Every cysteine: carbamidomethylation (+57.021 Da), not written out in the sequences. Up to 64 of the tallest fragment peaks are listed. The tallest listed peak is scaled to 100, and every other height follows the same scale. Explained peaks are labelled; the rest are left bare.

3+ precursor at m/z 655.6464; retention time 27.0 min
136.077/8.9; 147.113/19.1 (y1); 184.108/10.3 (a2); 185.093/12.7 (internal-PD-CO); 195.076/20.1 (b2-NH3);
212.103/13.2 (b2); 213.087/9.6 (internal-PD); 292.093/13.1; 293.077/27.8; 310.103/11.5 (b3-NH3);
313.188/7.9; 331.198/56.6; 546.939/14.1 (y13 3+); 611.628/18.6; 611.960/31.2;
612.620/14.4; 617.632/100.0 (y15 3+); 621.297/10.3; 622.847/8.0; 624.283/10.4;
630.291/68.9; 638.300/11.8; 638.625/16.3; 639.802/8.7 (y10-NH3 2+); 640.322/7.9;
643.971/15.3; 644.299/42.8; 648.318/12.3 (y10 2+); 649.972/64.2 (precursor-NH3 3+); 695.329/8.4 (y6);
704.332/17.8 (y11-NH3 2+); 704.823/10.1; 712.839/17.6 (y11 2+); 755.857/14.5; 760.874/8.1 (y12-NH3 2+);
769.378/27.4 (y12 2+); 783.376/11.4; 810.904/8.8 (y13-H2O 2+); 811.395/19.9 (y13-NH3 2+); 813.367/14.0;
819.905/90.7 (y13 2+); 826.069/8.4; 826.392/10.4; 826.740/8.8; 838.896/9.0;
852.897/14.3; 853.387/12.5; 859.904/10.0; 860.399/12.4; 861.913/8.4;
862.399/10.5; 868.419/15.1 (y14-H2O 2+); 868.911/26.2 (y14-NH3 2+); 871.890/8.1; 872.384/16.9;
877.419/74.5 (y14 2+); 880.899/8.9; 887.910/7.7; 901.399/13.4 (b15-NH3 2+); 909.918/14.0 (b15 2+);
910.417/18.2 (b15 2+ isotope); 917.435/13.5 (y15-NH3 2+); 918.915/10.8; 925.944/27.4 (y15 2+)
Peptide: NPDTIEQCRREGFSQK
Probability: 99%
Precursor error: +0.2 ppm | Intensity explained: 55% | Protein's organism: Homo sapiens | Residues the ladder does not order: Q7-R10, E11-Q15

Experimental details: In terms of species, the sample is from Homo sapiens. Recorded for this sample: strain: U2OS; treatment: hydroxyurea; time: 24 h; extract: His10-SUMO-2 conjugate purification (denaturing). The digest was prepared with trypsin. Fragmentation was carried out by HCD.